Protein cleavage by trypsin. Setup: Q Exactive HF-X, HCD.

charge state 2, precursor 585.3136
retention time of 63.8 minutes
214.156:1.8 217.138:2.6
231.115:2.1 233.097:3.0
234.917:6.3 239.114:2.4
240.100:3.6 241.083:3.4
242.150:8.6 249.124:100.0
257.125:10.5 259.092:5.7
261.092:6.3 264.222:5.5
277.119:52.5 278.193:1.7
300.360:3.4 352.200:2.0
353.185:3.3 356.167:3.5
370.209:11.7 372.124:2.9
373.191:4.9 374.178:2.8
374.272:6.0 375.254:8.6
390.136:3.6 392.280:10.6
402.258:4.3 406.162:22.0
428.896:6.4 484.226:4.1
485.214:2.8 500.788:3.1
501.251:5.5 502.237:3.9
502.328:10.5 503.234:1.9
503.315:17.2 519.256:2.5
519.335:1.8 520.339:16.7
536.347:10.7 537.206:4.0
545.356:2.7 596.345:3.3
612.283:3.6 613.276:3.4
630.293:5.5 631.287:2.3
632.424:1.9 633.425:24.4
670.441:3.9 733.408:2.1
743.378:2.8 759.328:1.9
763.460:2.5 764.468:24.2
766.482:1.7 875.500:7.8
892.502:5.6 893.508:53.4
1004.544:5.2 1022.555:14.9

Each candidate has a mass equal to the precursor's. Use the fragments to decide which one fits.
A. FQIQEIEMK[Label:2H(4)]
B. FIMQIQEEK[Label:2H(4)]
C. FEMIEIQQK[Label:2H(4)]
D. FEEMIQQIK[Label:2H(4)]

D: FEEMIQQIK[Label:2H(4)].

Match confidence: near certain, 99%
Peak assignments: 214.16 internal IQ-28 | 233.10 internal EM-28 | 241.08 internal EE-18 | 242.15 internal IQ | 249.12 a2 | 257.13 internal QQ | 259.09 internal EE | 261.09 internal EM | 264.22 y2 | 277.12 b2 | 356.17 internal EMI-18 | 370.21 internal IQQ | 372.12 internal EEM-18 | 373.19 internal MIQ | 374.18 internal EMI | 374.27 y3-18 | 375.25 y3-17 | 390.14 internal EEM | 392.28 y3 | 406.16 b3 | 501.25 internal MIQQ | 502.24 internal EMIQ | 502.33 y4-18 | 503.32 y4-17 | 520.34 y4 | 537.21 b4 | 633.43 y5 | 764.47 y6 | 875.50 y7-18 | 893.51 y7 | 1004.54 y8-18 | 1022.56 y8